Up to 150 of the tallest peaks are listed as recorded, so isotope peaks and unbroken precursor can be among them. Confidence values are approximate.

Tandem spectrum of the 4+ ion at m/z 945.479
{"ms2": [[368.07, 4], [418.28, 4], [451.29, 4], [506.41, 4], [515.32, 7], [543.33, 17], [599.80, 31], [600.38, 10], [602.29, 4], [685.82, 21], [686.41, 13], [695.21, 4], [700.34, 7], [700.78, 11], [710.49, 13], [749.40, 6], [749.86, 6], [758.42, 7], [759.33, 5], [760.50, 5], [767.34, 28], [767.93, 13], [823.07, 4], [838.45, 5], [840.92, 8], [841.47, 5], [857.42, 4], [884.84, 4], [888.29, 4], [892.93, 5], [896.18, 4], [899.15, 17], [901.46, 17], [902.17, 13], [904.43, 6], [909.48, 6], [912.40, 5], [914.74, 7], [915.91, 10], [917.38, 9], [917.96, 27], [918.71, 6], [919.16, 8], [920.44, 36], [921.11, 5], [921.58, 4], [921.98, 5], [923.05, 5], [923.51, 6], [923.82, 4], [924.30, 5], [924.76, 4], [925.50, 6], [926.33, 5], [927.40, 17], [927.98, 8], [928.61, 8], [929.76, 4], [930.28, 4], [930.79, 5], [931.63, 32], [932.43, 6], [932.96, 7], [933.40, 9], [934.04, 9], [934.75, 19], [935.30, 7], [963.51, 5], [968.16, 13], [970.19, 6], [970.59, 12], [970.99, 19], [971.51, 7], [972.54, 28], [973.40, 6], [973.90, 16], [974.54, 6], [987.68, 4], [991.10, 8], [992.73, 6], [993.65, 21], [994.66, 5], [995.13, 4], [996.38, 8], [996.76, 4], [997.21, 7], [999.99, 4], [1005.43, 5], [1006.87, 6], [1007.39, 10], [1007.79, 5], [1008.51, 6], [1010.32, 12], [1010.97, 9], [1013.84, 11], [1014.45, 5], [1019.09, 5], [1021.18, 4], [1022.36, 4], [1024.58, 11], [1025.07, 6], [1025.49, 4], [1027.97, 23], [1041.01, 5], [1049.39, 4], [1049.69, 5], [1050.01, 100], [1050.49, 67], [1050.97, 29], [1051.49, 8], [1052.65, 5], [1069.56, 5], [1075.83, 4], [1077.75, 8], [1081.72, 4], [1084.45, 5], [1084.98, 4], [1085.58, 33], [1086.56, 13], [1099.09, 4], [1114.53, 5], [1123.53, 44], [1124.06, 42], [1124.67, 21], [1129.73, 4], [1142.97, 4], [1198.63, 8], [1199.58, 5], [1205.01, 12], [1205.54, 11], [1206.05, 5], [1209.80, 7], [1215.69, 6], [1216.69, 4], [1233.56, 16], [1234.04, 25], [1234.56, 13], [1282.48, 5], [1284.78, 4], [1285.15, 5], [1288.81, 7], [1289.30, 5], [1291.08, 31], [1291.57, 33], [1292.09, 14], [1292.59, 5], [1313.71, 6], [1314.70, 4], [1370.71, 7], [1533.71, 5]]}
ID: (+304.21)-LYEFDLIDGYFPTVNYTTM(+15.99)IHTPENPVIR [strong, 90%]
Mods: a TMTpro tag on the N-terminus and oxidation on M19 | Formula: C169[13C]7H261N37[15N]2O51S | Theoretical neutral mass: 3777.8925 Da | Share of listed intensity explained: 26% | Bond coverage: 12 of 28 | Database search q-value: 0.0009 | Protein's organism: Homo sapiens | Residues the ladder does not order: Y2-E3, P12-V14, N15-H21, T22-R29
Peaks accounted for: 925.50: y_8, 901.46: y_15 2+, 1050.01: y_18 2+, 1123.53: y_19 2+, 1205.01: y_20 2+, 1234.04: y_21 2+, 1291.57: y_22 2+, 899.15: y_23 3+, 418.28: b_1, 710.49: b_3, 857.42: b_4, 972.54: b_5, 1085.58: b_6, 1198.63: b_7, 599.80: b_7 2+, 1313.71: b_8, 1370.71: b_9, 1533.71: b_10, 973.40: b_5 iso1, 1086.56: b_6 iso1, 1199.58: b_7 iso1, 1314.70: b_8 iso1

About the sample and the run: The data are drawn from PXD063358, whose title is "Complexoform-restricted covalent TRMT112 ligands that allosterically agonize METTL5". The biological material was derived from Homo sapiens. Sample details: strain: Ramos; material: cells; extract: streptavidin enrichment of probe-labelled proteins (protein-directed ABPP); method: TMT multiplex, MS3, Orbitrap; multiplexed conditions: DMSO or competitors FWG-1A, FWG-1B, FWG-2A, FWG-2B (50 µM, 3 h) followed by alkyne probes FWG-3A, FWG-3B, FWG-4A, FWG-4B (10 µM, 1 h); fraction: 10. Peptides were generated by digestion with trypsin. Acquired with CID fragmentation. Fragment masses are of low resolution, good to about 0.5 m/z.